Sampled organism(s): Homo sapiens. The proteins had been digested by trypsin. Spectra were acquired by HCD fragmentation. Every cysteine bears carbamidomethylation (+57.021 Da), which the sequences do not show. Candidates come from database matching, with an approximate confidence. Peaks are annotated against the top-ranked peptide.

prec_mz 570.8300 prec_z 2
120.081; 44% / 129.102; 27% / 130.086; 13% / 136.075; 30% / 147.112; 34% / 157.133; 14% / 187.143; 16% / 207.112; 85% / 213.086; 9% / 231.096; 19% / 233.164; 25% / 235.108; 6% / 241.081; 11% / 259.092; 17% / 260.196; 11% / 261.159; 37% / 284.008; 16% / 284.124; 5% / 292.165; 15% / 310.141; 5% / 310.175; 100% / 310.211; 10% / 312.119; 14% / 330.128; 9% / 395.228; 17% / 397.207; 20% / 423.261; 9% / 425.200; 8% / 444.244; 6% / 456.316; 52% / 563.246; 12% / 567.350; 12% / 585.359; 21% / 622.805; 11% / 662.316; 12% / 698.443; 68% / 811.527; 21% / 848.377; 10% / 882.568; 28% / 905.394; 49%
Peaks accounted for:
147.112 y1
260.196 y2
456.316 y4
585.359 y5
698.443 y6
811.527 y7
882.568 y8
259.092 b2
330.128 b3
129.102 y1-H2O
130.086 y1-NH3
567.350 y5-H2O
241.081 b2-H2O
312.119 b3-H2O
425.200 b4-H2O
231.096 a2
310.211 internal PVI
Sequences that fit:
  EEAIIEPVIK | confident
Cleavages seen: 7 of 9
Protein match: Kelch-like protein 23 (KLHL23, Q8NBE8)
Residues: 197-206
Species: Homo sapiens
Neutral mass: 1139.645 Da
Residues the ladder does not order: P7-V8